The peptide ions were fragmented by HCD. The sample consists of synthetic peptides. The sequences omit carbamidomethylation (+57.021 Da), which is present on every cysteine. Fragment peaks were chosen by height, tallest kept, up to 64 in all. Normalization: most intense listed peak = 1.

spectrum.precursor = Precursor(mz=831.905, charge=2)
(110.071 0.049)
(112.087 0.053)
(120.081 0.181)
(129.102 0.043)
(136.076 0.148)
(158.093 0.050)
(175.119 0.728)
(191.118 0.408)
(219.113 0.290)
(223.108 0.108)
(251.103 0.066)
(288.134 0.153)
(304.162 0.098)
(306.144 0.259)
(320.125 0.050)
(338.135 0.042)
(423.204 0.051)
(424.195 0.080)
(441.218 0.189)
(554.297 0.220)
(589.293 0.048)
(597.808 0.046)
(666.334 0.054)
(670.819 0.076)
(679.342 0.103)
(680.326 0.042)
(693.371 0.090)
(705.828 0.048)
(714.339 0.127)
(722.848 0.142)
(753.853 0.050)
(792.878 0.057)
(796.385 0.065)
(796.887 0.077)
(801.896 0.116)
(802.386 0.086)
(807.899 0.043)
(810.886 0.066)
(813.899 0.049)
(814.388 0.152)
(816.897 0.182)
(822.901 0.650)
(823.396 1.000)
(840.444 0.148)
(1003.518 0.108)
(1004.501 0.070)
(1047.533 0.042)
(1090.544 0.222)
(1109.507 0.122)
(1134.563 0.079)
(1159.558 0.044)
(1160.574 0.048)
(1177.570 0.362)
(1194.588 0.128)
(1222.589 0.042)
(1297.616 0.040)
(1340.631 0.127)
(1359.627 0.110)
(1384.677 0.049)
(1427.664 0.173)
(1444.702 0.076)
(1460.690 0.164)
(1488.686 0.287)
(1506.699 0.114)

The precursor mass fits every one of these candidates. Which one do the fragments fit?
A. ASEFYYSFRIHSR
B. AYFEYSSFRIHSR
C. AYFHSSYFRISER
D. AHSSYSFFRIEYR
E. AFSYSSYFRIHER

E, that is, AFSYSSYFRIHER. In terms of matched b and y ions, the counts are 3 for A, 3 for B, 6 for C, 3 for D and 17 for E.

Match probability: 99%
Peak annotations: 110.071 H immonium | 112.087 R-NH3 immonium | 120.081 F immonium | 136.076 Y immonium | 158.093 y1-NH3 | 175.119 y1 | 191.118 a2 | 219.113 b2 | 223.108 int. SY-CO | 251.103 int. SY | 288.134 b3-H2O | 304.162 y2 | 306.144 b3 | 320.125 int. SYS-H2O | 338.135 int. SYS | 423.204 y3-H2O | 424.195 y3-NH3 | 441.218 y3 | 554.297 y4 | 589.293 y9-NH3++ | 597.808 y9++ | 670.819 y10-NH3++ | 679.342 y10++ | 680.326 b11++ | 693.371 y5-NH3 | 714.339 y11-NH3++ | 722.848 y11++ | 796.385 y12++ | 796.887 y12++ iso1 | 822.901 prec-H2O++ | 823.396 prec-NH3++ | 840.444 y6-NH3 | 1003.518 y7-NH3 | 1090.544 y8-NH3 | 1109.507 b9 | 1177.570 y9-NH3 | 1194.588 y9 | 1222.589 b10 | 1340.631 y10-NH3 | 1359.627 b11 | 1427.664 y11-NH3 | 1444.702 y11 | 1460.690 a12 | 1488.686 b12